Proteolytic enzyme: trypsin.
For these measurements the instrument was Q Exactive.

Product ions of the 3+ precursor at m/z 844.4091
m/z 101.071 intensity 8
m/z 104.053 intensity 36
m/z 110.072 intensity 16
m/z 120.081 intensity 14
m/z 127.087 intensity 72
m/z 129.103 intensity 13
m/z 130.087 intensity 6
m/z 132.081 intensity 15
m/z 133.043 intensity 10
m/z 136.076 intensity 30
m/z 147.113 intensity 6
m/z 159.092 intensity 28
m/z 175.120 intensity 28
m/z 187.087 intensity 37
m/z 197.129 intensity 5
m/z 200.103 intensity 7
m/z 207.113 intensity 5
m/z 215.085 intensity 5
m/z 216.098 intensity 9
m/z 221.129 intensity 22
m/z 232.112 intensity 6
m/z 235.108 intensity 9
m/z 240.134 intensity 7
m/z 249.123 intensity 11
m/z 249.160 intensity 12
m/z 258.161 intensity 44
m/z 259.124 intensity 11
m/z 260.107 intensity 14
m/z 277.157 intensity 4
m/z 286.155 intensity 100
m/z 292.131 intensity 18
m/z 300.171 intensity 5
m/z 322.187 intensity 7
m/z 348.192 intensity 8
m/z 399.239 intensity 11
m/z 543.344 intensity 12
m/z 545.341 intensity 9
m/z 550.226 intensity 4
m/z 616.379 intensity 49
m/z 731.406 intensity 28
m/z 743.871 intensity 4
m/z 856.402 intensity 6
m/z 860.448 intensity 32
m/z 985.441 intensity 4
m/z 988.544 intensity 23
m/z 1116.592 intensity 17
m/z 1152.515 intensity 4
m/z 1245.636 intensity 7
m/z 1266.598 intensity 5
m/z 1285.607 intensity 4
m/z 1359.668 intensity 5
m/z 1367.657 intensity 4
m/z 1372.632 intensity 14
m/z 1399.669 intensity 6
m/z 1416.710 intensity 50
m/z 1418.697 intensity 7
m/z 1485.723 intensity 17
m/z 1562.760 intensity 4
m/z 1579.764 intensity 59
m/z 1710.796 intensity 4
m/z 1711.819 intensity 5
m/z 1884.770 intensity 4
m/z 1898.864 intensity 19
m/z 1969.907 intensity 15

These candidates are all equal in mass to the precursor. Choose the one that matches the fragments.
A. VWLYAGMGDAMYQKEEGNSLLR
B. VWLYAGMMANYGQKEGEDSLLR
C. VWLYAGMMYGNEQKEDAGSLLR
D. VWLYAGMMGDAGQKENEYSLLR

C; VWLYAGMMYGNEQKEDAGSLLR.

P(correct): 0.99
What each peak is: y1 = 175.120 | y5 = 545.341 | y6 = 616.379 | y7 = 731.406 | y8 = 860.448 | y9 = 988.544 | y10 = 1116.592 | y11 = 1245.636 | y12 = 1359.668 | y13 = 1416.710 | y14 = 1579.764 | y15 = 1710.796 | y17 = 1898.864 | y18 = 1969.907 | y18++ = 985.441 | b2 = 286.155 | b3 = 399.239 | y13-NH3 = 1399.669 | y14-NH3 = 1562.760 | a2 = 258.161 | internal-YA-CO = 207.113 | internal-AGS = 216.098 | internal-YA = 235.108 | internal-LY-CO = 249.160 | internal-AGM = 260.107 | internal-LY = 277.157 | internal-YAG = 292.131 | internal-WL = 300.171 | internal-LYA = 348.192 | Imm-Q = 101.071 | Imm-M = 104.053 | Imm-Y = 136.076 | Imm-W = 159.092